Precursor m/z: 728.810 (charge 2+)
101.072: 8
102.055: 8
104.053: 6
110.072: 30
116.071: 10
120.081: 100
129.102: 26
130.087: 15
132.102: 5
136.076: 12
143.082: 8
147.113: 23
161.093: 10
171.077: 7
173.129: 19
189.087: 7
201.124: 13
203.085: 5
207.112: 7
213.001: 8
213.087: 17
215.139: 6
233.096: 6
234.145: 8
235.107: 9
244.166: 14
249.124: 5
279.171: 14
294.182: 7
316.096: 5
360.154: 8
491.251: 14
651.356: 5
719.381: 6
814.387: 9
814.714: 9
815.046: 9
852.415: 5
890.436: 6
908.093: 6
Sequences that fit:
* MTTTDQANCPDFL [90%]
Molecular formula: C60H93N15O23S2
Theoretical neutral mass: 1455.6010 Da
Bonds covered: 4 of 12
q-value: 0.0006
From protein: Apolipoprotein D (Apod, P51910)
Observed mass: 1455.605 Da
Ion assignments:
101.072: 8 "Imm-Q"
102.055: 8 "unassigned"
104.053: 6 "Imm-M"
110.072: 30 "unassigned"
116.071: 10 "unassigned"
120.081: 100 "Imm-F"
129.102: 26 "unassigned"
130.087: 15 "unassigned"
132.102: 5 "y1"
136.076: 12 "unassigned"
143.082: 8 "unassigned"
147.113: 23 "unassigned"
161.093: 10 "unassigned"
171.077: 7 "unassigned"
173.129: 19 "unassigned"
189.087: 7 "unassigned"
201.124: 13 "unassigned"
203.085: 5 "unassigned"
207.112: 7 "unassigned"
213.001: 8 "unassigned"
213.087: 17 "unassigned"
215.139: 6 "unassigned"
233.096: 6 "b2"
234.145: 8 "unassigned"
235.107: 9 "unassigned"
244.166: 14 "unassigned"
249.124: 5 "unassigned"
279.171: 14 "y2"
294.182: 7 "unassigned"
316.096: 5 "int(CPD)"
360.154: 8 "int(PDF)"
491.251: 14 "y4"
651.356: 5 "unassigned"
719.381: 6 "unassigned"
814.387: 9 "unassigned"
814.714: 9 "unassigned"
815.046: 9 "unassigned"
852.415: 5 "unassigned"
890.436: 6 "unassigned"
908.093: 6 "unassigned"

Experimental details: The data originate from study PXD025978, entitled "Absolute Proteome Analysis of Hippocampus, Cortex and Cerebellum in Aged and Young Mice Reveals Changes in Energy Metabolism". The sample is from Mus musculus. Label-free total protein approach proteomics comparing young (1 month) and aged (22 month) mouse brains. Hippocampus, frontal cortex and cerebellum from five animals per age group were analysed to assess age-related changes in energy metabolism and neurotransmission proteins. Experimental condition: strain: C57BL/10J; extract: SDS lysate, MED FASP LysC and trypsin digest. Digestion: trypsin. The mass spectrometer used was Q Exactive HF, with HCD as the fragmentation method.